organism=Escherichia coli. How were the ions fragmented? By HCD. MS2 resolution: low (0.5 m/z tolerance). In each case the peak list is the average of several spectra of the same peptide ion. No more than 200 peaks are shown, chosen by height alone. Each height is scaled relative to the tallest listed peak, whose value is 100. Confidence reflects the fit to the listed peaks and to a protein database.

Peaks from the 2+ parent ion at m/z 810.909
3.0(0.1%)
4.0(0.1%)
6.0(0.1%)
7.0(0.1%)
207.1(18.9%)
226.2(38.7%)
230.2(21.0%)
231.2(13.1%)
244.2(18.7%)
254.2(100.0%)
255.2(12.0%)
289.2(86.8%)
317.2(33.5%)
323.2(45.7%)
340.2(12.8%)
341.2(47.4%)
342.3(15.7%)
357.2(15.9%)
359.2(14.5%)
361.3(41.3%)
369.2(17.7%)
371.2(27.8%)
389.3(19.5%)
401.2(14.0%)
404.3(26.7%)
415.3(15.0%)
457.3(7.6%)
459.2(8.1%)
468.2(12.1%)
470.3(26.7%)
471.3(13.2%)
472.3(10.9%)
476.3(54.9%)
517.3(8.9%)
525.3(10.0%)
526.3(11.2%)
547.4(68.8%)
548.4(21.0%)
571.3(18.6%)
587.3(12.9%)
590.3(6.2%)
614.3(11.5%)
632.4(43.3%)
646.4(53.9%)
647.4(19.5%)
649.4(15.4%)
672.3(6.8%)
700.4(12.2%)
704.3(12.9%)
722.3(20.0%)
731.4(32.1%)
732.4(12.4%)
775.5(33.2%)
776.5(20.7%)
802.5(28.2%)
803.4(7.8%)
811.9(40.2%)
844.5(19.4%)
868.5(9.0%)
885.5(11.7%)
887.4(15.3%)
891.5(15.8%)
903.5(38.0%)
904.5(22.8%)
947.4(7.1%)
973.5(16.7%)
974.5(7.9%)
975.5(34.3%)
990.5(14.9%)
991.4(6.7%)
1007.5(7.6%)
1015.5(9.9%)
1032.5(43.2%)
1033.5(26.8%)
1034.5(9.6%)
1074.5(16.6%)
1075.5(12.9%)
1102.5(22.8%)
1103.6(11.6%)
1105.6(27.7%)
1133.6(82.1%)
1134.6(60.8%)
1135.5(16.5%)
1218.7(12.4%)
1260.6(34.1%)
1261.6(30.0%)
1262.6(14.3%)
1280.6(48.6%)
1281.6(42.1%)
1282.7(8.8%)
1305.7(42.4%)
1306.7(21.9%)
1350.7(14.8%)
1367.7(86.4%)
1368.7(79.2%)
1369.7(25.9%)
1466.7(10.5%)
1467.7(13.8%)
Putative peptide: PGVSFTEQEVADLTK
Certainty: near certain, 99%
Modifications: none | Theoretical neutral mass: 1619.8043 Da | Explained intensity: 57% | Cleavages seen: 11 of 14 | Organism: Escherichia coli
Peak identities: 226.2 is a3; 230.2 is y2-18; 254.2 is b3; 323.2 is b4-18; 341.2 is b4; 361.3 is y3; 459.2 is y4-17; 470.3 is b5-18; 476.3 is y4; 547.4 is y5; 548.4 is y5 isotope; 571.3 is b6-18; 646.4 is y6; 647.4 is y6 isotope; 700.4 is b7-18; 775.5 is y7; 776.5 is y7 isotope; 885.5 is y8-18; 903.5 is y8; 904.5 is y8 isotope; 947.4 is a9; 975.5 is b9; 1015.5 is y9-17; 1032.5 is y9; 1033.5 is y9 isotope; 1074.5 is b10; 1075.5 is b10 isotope; 1133.6 is y10; 1134.6 is y10 isotope; 1260.6 is b12; 1261.6 is b12 isotope; 1280.6 is y11; 1281.6 is y11 isotope; 1350.7 is y12-17; 1367.7 is y12; 1368.7 is y12 isotope; 1466.7 is y13